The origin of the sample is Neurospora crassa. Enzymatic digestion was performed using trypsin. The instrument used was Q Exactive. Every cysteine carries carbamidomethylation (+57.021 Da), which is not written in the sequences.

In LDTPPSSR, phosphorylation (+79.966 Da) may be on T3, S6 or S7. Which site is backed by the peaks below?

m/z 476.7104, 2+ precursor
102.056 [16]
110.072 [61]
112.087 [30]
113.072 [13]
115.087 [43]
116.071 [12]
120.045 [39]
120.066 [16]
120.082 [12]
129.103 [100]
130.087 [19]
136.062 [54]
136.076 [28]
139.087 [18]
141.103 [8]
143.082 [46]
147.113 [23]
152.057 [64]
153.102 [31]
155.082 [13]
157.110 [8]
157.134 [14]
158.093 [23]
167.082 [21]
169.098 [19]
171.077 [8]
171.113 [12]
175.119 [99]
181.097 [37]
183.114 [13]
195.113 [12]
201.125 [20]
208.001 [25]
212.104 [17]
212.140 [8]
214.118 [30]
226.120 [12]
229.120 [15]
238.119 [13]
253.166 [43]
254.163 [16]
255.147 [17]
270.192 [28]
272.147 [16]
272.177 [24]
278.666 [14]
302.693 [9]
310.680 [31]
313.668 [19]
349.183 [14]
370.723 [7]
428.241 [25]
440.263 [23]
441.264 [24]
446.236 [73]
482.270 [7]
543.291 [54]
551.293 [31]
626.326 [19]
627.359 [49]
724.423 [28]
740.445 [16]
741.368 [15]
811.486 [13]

The evidence from y5 2+ at 272.147, y4 at 446.236 and y5 at 543.291 fits T3 and not S6. y5 2+ at 272.147, y4 at 446.236 and y5 at 543.291 will fit T3 but will not fit S7. Result: site T3, LDT[Phospho]PPSSR.

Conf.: secure
Ion assignments:
175.119 y1
349.183 y3
446.236 y4
543.291 y5
272.147 y5 2+
229.120 b2
157.110 y1-H2O
158.093 y1-NH3
626.326 y6-H3PO4
313.668 y6-H3PO4 2+
201.125 a2
112.087 Imm-R-NH3